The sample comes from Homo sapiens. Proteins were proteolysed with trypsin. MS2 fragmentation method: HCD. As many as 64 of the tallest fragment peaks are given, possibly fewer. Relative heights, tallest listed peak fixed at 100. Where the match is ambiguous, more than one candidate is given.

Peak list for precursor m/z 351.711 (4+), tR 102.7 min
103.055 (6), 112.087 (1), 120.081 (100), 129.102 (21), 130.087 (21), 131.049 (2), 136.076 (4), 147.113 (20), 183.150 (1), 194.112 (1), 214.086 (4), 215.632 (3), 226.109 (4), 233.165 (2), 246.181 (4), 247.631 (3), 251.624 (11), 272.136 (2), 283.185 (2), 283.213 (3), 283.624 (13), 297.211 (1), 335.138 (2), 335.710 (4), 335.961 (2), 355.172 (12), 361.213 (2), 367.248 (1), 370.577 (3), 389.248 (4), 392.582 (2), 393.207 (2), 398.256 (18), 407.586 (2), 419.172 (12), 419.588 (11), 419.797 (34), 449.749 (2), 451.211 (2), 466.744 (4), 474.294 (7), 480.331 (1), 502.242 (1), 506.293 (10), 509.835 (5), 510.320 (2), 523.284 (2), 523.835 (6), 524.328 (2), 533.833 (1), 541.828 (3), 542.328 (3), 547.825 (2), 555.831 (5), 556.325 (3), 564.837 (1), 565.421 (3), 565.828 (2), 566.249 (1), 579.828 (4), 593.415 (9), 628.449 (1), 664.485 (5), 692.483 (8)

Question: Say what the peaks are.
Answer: y1 +K at 147.113, y2 +V at 246.181, y5 +RIL at 628.449, y7++ +PI at 419.797, y9+++ +RD at 370.577, y10+++ +M(ox) at 419.588, b3 +FM(ox)R at 451.211, b3++ at 226.109, b4++ +D at 283.624, b7++ +PIR at 466.744, b8++ +I at 523.284, b9++ +L at 579.828, y1-H2O at 129.102, y1-NH3 at 130.087, b4-CH4SO at 502.242, precursor-CH4SO++++ at 335.710, int RD at 272.136, int PIR at 367.248, int M(ox)RD at 419.172, int PIRI at 480.331, int PIRIL at 593.415, int PIRILV at 692.483, imm. R-NH3 at 112.087, imm. F at 120.081, precursor-CH4SO++++ iso1 at 335.961

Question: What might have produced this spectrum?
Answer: FM(ox)RDPIRILVK
Confidence in the match: 99%
Other candidates: none

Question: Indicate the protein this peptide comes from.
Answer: Eukaryotic initiation factor 4A-I (EIF4A1, P60842), residues 227 to 237 (other genes whose proteins hold it: 1).

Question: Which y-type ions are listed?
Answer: y1, y2, y5, y7, y9 and y10.

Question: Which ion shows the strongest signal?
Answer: mz=120.081; ion=imm. F; description=the immonium ion of phenylalanine

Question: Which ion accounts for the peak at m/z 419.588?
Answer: Identity of m/z 419.588: y10+++ - the last 10 residues (MRDPIRILVK), charge 3+.